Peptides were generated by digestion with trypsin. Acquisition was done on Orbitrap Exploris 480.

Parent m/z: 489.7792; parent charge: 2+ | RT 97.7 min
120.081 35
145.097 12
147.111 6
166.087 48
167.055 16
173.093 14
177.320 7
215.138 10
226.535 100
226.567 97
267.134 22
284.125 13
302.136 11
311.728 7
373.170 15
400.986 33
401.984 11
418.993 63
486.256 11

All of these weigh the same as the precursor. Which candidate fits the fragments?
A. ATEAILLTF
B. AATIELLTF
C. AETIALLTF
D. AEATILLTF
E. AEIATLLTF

Choice A (ATEAILLTF). Matched fragment ions of the b and y series: 6 for A, 3 for B, 4 for C, 4 for D and 3 for E.

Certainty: almost certain, 99%
Matched peaks: imm. F at 120.081, a2 at 145.097, y1 at 166.087, b2 at 173.093, y2 at 267.134, b3-H2O at 284.125, b3 at 302.136, b4 at 373.170, b5 at 486.256